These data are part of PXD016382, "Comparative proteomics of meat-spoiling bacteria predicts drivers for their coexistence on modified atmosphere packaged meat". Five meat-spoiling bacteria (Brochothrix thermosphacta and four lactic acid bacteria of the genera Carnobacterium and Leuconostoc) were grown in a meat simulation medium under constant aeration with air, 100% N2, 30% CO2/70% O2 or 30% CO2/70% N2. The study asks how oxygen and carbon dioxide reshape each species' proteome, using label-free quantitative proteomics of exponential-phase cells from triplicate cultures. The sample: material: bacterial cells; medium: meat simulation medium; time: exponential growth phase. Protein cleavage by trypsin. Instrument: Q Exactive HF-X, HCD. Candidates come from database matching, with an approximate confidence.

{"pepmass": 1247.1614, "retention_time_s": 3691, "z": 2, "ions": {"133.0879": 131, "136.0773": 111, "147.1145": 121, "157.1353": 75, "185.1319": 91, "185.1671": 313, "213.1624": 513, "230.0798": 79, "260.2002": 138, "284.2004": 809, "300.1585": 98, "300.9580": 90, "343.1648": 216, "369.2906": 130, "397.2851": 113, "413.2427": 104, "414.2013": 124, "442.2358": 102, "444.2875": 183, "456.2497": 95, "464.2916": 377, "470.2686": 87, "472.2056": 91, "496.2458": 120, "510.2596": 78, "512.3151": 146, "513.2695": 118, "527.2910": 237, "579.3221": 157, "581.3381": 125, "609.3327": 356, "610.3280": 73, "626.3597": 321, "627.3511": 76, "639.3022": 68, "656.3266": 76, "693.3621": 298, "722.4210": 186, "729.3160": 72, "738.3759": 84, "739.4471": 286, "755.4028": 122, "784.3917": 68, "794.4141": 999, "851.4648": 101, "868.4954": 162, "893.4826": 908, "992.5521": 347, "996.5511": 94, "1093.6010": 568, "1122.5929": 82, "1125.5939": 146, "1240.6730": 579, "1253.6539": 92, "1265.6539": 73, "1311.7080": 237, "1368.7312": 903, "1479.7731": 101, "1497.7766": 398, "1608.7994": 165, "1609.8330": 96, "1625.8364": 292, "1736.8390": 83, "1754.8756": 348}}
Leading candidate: VIAIDNLEQEGAFTVVTNDGFIK [0.99]
Mods: none
Chemical formula: C112H177N27O37
Calculated mass: 2492.2799 Da
Mass error: +11.4 ppm
Bonds covered: 20 of 22
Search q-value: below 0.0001
Species: Leuconostoc gelidum
Precursor neutral mass: 2492.308 Da
Fragment assignments: y7 = 794.4141, y8 = 893.4826, y13 = 1368.7312, b3 = 284.2004, y11 = 1240.6730, y10 = 1093.6010, b2 = 213.1624, y14 = 1497.7766, y4 = 464.2916, b6-NH3 = 609.3327, y16 = 1754.8756, y9 = 992.5521, b6 = 626.3597, a2 = 185.1671, y6 = 693.3621, y15 = 1625.8364, b7 = 739.4471, y12 = 1311.7080, int. IDN = 343.1648, b7-NH3 = 722.4210, y15-NH3 = 1608.7994, b8 = 868.4954, y5 = 579.3221, b10 = 1125.5939, b5 = 512.3151, y2 = 260.2002, a4 = 369.2906, int. AIDN = 414.2013, y1 = 147.1145, b4 = 397.2851, int. IAID = 413.2427, y14-H2O = 1479.7731, b8-NH3 = 851.4648, int. AID = 300.1585, int. IDNL = 456.2497, b9 = 996.5511, b12 = 1253.6539, int. IA = 185.1319, int. DN = 230.0798, int. IA-CO = 157.1353